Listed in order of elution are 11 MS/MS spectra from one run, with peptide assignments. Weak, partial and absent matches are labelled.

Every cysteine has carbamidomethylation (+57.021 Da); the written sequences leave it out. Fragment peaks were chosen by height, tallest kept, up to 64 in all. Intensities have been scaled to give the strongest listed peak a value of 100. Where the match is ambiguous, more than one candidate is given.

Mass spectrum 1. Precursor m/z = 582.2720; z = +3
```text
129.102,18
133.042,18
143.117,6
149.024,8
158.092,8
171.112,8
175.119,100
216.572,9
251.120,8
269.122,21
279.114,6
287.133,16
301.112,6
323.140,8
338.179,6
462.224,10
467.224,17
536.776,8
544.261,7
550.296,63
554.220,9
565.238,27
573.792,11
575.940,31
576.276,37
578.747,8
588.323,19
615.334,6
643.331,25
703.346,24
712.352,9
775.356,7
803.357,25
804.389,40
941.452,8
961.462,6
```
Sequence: VRACGVCHTDLHYR as its M+1 isotope 0.90
Bond coverage: 8 of 13
Neutral mass: 1743.794 Da (M+1 peak)
Annotated peaks: imm C(cam) 133.042; y(1)-NH3 158.092; y(1) 175.119; y(2) 338.179; y(7)-H2O(2+) 462.224; internal HTDL 467.224; b(5) 544.261; p-H2O(3+) 575.940; p-H2O(3+)+i 576.276; b(10)(2+) 578.747; y(4) 588.323; a(6) 615.334; b(6) 643.331; y(5) 703.346; b(7) 803.357; y(6) 804.389; y(7) 941.452

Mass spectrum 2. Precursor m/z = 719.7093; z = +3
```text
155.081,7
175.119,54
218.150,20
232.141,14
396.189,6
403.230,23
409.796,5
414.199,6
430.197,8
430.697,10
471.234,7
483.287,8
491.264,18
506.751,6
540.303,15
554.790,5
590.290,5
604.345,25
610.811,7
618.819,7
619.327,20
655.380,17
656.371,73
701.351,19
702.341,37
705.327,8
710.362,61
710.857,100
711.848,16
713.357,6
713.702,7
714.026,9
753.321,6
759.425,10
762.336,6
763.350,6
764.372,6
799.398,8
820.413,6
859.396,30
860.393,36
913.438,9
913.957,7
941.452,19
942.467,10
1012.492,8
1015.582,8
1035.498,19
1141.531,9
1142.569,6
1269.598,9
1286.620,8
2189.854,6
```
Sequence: RVQAGGSGGGGGAEGAKAEVELAK as its M+1 isotope 0.90
Bond coverage: 9 of 23
Neutral mass: 2156.106 Da (M+1 peak)
Annotated peaks: y(2) 218.150; b(12)(2+) 471.234; b(13)(2+) 506.751; b(8) 713.357; p-NH3(3+) 713.702; y(7) 759.425; b(19)(2+) 799.398; b(21)(2+) 913.438; b(12) 941.452; y(22)-NH3(2+) 942.467; b(13) 1012.492; y(10) 1015.582; b(14) 1141.531; b(16) 1269.598

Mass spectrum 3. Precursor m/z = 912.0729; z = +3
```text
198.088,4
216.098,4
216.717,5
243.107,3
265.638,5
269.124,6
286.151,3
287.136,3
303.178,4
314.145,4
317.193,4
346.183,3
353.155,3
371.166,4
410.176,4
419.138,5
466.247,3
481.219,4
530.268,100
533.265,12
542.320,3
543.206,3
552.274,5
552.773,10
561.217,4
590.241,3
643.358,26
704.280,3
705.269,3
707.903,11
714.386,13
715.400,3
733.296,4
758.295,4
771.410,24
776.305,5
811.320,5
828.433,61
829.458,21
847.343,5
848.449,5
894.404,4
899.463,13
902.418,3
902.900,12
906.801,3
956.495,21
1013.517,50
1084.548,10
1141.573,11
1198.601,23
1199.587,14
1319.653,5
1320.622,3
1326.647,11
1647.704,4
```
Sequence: GGTASTDDAASTDDAAGAGGAGGAGGALPSGGGR as its M+1 isotope 0.99
Bond coverage: 19 of 33
Neutral mass: 2733.197 Da (M+1 peak)
Annotated peaks: b(3)-H2O 198.088; b(3) 216.098; internal GAGG 243.107; y(6)(2+) 265.638; b(4)-H2O 269.124; b(4) 287.136; y(4) 346.183; internal STDD 419.138; y(6) 530.268; b(7) 590.241; y(7) 643.358; b(8) 705.269; y(8) 714.386; b(9)-H2O 758.295; y(9) 771.410; b(9) 776.305; y(10) 828.433; b(10) 847.343; y(11) 899.463; y(12) 956.495; y(13) 1013.517; y(14) 1084.548; y(15) 1141.573; y(16) 1198.601; y(18) 1326.647

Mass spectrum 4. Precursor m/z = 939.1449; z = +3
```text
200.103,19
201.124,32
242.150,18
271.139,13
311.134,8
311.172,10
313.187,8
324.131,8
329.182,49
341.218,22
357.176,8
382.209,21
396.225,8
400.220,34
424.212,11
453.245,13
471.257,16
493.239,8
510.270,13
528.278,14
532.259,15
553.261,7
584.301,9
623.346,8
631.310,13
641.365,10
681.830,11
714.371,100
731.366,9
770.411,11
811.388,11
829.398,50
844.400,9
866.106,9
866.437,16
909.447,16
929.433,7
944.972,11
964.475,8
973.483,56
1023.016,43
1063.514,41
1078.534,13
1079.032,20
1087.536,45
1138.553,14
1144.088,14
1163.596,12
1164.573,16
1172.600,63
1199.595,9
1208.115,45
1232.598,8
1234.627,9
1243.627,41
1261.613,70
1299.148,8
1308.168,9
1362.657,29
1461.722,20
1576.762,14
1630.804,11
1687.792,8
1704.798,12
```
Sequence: SLQAAGLEVGAIQDVTPTPHN(+0.98)GCRPPK as its M+1 isotope 0.90
Bond coverage: 19 of 26
Neutral mass: 2814.413 Da (M+1 peak)
Annotated peaks: internal QA 200.103; b(2) 201.124; internal LQ 242.150; internal QAA 271.139; b(3)-H2O 311.172; internal LQA 313.187; b(3) 329.182; y(3) 341.218; internal IQD 357.176; b(4)-H2O 382.209; b(4) 400.220; b(5)-H2O 453.245; b(5) 471.257; b(6)-H2O 510.270; b(6) 528.278; y(9)(2+) 532.259; b(7)-H2O 623.346; y(11)(2+) 631.310; b(7) 641.365; y(12)(2+) 681.830; y(6) 714.371; y(13)(2+) 731.366; b(8) 770.411; y(7) 829.398; y(15)-NH3(2+) 844.400; y(16)(2+) 909.447; y(17)(2+) 944.972; y(18)-H2O(2+) 964.475; y(18)(2+) 973.483; y(19)(2+) 1023.016; y(9) 1063.514; y(20)-H2O(2+) 1078.534; y(20)-NH3(2+) 1079.032; y(20)(2+) 1087.536; y(21)(2+) 1144.088; y(22)-H2O(2+) 1163.596; y(22)(2+) 1172.600; y(23)-NH3(2+) 1199.595; y(23)(2+) 1208.115; y(24)-H2O(2+) 1234.627; y(24)(2+) 1243.627; y(11) 1261.613; y(25)-NH3(2+) 1299.148; y(12) 1362.657; y(13) 1461.722; y(14) 1576.762; y(15)-NH3 1687.792; y(15) 1704.798

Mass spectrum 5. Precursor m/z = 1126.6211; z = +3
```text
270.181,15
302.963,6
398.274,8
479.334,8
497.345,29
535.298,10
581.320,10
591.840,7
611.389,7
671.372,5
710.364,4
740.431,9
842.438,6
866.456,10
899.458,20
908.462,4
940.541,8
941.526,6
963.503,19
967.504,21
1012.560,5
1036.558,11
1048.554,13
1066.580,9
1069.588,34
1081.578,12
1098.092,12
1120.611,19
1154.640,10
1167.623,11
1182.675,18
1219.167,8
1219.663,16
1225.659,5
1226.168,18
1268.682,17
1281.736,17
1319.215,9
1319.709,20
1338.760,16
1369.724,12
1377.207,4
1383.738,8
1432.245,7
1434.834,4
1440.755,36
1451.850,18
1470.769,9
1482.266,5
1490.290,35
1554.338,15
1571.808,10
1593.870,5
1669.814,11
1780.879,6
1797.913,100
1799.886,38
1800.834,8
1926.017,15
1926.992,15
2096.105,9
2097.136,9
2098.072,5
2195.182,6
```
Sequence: GIVKVNETVEIVGIKPETTTTTVTGVEMFRK as its M+1 isotope 0.99
Bond coverage: 22 of 30
Neutral mass: 3376.841 Da (M+1 peak)
Annotated peaks: b(3) 270.181; b(4) 398.274; b(5)-H2O 479.334; b(5) 497.345; b(10)(2+) 535.298; y(4) 581.320; b(11)(2+) 591.840; b(6) 611.389; y(5) 710.364; b(7) 740.431; y(7) 866.456; y(16)(2+) 899.458; b(9) 940.541; y(17)(2+) 963.503; y(8) 967.504; y(28)(3+) 1036.558; y(19)(2+) 1048.554; y(9) 1066.580; b(10) 1069.588; y(20)(2+) 1098.092; p-NH3(3+) 1120.611; y(21)(2+) 1154.640; y(10) 1167.623; b(11) 1182.675; y(22)(2+) 1219.167; y(22)(2+)+i 1219.663; y(11) 1268.682; b(12) 1281.736; y(24)(2+) 1319.215; y(24)(2+)+i 1319.709; b(13) 1338.760; y(12) 1369.724; y(25)(2+) 1383.738; y(26)-NH3(2+) 1432.245; b(14)-NH3 1434.834; y(26)(2+) 1440.755; b(14) 1451.850; y(13) 1470.769; y(27)(2+) 1490.290; y(28)(2+) 1554.338; y(14) 1571.808; y(16)-NH3 1780.879; y(16) 1797.913; y(17) 1926.017; y(19) 2096.105; y(20) 2195.182

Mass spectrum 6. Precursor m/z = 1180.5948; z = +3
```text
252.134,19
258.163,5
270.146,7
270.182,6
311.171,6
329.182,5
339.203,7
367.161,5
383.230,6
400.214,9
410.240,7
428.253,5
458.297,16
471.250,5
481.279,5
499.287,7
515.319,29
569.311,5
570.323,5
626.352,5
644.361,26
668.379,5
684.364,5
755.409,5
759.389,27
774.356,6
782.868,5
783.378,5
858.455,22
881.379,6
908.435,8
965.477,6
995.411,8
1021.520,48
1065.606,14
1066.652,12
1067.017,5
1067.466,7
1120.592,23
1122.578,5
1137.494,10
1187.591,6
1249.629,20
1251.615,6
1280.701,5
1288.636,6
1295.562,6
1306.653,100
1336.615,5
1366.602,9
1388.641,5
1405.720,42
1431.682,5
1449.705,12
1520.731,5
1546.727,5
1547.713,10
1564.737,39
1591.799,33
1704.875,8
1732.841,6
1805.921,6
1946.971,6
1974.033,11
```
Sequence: VVASAAANAENNHSLDPATLWVGEVYVDEGPTLK as its M+2 isotope 0.99
Bond coverage: 22 of 33
Neutral mass: 3538.763 Da (M+2 peak)
Annotated peaks: internal PAT-H2O 252.134; y(5)(2+) 258.163; internal PAT 270.146; b(3) 270.182; internal VASA 329.182; b(4)-H2O 339.203; internal PATL 383.230; b(5)-H2O 410.240; b(5) 428.253; y(4) 458.297; b(6)-H2O 481.279; b(6) 499.287; y(5) 515.319; internal PATLW 569.311; b(7) 570.323; y(6)-H2O 626.352; y(6) 644.361; internal PATLWV 668.379; b(8) 684.364; b(9) 755.409; y(7) 759.389; b(16)-NH3(2+) 774.356; b(16)(2+) 782.868; y(8) 858.455; b(19)-H2O(2+) 908.435; b(20)-NH3(2+) 965.477; y(9) 1021.520; b(21)(2+) 1067.017; y(10) 1120.592; y(11) 1249.629; y(12)-H2O 1288.636; y(12) 1306.653; b(14) 1336.615; y(13) 1405.720; b(15)-H2O 1431.682; b(15) 1449.705; b(16)-H2O 1546.727; b(16)-NH3 1547.713; b(16) 1564.737; y(14) 1591.799; y(15) 1704.875; b(18) 1732.841; y(16) 1805.921; b(20) 1946.971; y(18) 1974.033

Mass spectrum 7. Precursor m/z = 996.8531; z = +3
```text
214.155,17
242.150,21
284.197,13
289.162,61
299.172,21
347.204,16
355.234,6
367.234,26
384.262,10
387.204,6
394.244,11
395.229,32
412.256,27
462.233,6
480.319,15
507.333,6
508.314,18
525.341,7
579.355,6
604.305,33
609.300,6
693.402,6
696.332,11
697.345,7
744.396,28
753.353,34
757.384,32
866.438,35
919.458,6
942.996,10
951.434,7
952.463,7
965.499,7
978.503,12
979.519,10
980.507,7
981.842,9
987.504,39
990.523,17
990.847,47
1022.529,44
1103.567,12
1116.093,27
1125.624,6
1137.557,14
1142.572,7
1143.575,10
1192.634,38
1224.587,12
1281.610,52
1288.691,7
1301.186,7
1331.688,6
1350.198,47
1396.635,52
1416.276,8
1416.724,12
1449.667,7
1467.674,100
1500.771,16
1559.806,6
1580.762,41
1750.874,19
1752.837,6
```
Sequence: RTEALADLLAAYPDRVEAISLDVTDGGR as its M+1 isotope 0.90
Bond coverage: 11 of 27
Neutral mass: 2987.537 Da (M+1 peak)
Annotated peaks: y(3) 289.162; b(3) 387.204; y(6) 604.305; y(14)(2+) 744.396; b(7) 757.384; y(9) 919.458; b(17)(2+) 942.996; b(18)(2+) 978.503; p-H2O(3+) 990.523; p-NH3(3+) 990.847; y(11) 1103.567; y(21)(2+) 1116.093; b(11) 1125.624; b(22)(2+) 1192.634; b(12) 1288.691; y(25)(2+) 1301.186; y(13) 1331.688; b(25)(2+) 1350.198; b(14) 1500.771

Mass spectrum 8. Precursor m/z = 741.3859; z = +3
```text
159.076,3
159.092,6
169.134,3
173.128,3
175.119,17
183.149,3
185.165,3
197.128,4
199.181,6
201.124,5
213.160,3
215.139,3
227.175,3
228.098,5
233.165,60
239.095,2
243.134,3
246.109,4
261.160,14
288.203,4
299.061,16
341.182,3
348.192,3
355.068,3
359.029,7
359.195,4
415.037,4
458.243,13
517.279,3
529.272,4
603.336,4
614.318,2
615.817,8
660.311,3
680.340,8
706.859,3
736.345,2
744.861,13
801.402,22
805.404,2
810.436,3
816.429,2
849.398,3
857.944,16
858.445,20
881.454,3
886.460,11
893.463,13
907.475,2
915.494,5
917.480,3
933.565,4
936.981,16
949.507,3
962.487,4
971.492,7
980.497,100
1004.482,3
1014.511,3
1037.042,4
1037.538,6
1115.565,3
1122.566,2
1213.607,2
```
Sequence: FISSALLEESIDRVMAGPER as its M+2 isotope 0.99
Bond coverage: 13 of 19
Neutral mass: 2221.136 Da (M+2 peak)
Annotated peaks: internal SA 159.076; internal IS-CO 173.128; y(1) 175.119; internal LL-CO 199.181; internal IS 201.124; internal LE-CO 215.139; internal LL 227.175; internal SSA-H2O 228.098; a(2) 233.165; internal LE 243.134; internal SSA 246.109; b(2) 261.160; b(3) 348.192; internal ISSA 359.195; y(5) 529.272; y(11)(2+) 615.817; y(6) 660.311; y(12)(2+) 680.340; y(13)-NH3(2+) 736.345; y(13)(2+) 744.861; y(14)(2+) 801.402; y(15)(2+) 857.944; y(15)(2+)+i 858.445; y(16)(2+) 893.463; y(8) 915.494; y(17)(2+) 936.981; y(18)-H2O(2+) 971.492; y(18)(2+) 980.497; b(19)-H2O(2+) 1014.511; y(19)(2+) 1037.042; y(19)(2+)+i 1037.538; y(11)-NH3 1213.607

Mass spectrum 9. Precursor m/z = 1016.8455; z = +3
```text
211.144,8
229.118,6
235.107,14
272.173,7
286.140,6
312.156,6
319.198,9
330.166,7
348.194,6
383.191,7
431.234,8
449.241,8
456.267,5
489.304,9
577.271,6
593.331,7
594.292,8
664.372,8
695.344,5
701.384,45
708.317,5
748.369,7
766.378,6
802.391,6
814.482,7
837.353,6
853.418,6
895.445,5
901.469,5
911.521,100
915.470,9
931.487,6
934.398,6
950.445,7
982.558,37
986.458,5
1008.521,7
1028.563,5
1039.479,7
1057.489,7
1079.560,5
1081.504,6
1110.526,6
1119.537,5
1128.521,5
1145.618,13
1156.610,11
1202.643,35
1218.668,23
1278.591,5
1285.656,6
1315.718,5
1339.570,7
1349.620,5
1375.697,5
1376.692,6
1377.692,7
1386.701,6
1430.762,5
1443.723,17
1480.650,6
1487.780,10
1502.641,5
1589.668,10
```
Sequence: ADYAYRLPAGYSDAELAPLLCAGIVGYR as its M+3 isotope 0.60
Neutral mass: 3047.515 Da (M+3 peak)
Annotated peaks: y(6) 664.372; b(7) 853.418; y(8) 895.445; y(9) 1008.521; y(11) 1218.668

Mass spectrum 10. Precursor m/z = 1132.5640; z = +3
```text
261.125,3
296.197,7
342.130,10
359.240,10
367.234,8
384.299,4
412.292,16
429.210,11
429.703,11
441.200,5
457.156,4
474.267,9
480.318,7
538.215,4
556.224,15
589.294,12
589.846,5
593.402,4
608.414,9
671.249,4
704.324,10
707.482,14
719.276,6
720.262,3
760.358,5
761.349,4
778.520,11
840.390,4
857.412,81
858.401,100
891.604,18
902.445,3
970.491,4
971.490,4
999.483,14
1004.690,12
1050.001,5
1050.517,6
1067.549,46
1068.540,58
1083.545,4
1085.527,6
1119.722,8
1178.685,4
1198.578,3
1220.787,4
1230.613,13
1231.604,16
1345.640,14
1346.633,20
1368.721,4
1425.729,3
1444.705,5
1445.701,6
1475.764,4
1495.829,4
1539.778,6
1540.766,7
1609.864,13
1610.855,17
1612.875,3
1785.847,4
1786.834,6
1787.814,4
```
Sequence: KLGIPVVAILDTN(+0.98)CDPDEVDYPIPGNDDAIR 0.85 / KLGIPVVAILDTNCDPDEVDYPIPGNDDAIR as its M+1 isotope 0.10
Error: +2.9 ppm
Bond coverage: 19 of 30
Neutral mass: 3394.670 Da
Annotated peaks under the best match: internal YP 261.125; b(6)-NH3(2+) 296.197; internal PDE 342.130; y(3) 359.240; internal GIPV 367.234; a(4) 384.299; b(4) 412.292; y(8)(2+) 429.210; internal PDEV 441.200; internal DPDE 457.156; y(4) 474.267; internal PVVAI 480.318; internal PDEVD 556.224; y(5) 589.294; internal PVVAIL 593.402; b(6) 608.414; b(7) 707.482; y(7) 760.358; b(8) 778.520; y(8)-NH3 840.390; y(8) 857.412; b(9) 891.604; y(9) 970.491; y(9)+i 971.490; b(10) 1004.690; y(10)-NH3 1050.517; y(10) 1067.549; b(20)(2+) 1083.545; b(11) 1119.722; y(11) 1230.613; y(12) 1345.640; y(12)+i 1346.633; y(13) 1444.705; y(13)+i 1445.701; b(14) 1495.829; b(15) 1610.855; y(16) 1785.847

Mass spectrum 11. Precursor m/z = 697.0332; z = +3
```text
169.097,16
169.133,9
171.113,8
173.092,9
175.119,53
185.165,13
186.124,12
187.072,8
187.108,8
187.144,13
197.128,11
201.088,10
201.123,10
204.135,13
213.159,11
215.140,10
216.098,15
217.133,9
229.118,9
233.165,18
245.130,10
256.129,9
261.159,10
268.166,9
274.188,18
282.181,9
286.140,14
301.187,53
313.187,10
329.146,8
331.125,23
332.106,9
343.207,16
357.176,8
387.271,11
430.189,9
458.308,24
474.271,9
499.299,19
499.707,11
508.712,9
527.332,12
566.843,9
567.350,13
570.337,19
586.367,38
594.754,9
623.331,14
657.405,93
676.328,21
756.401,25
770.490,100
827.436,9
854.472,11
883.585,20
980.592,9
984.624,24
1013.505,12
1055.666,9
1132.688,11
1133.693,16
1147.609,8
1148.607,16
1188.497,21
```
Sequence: TNDVAGDGTTTATILAQALVR as its M+1 isotope 0.55
Neutral mass: 2088.078 Da (M+1 peak)
Annotated peaks: internal VA 171.113; internal TA 173.092; y(1) 175.119; internal LV-CO 185.165; internal TI-CO 187.144; internal TI-H2O 197.128; internal LV 213.159; internal TI 215.140; b(2) 216.098; y(2) 274.188; internal DVA 286.140; internal LAQ 313.187; internal NDV 329.146; b(3) 331.125; y(3) 387.271; b(4) 430.189; y(4) 458.308; y(11)-NH3(2+) 570.337; y(5) 586.367; y(6) 657.405; y(7) 770.490; y(8) 883.585; y(9) 984.624; y(10) 1055.666; b(13)-NH3 1188.497

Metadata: The sample originates from Frankia alni ACN14a. The sample: strain: ACN14a. The proteins had been digested by trypsin. The instrument in this experiment was Q Exactive.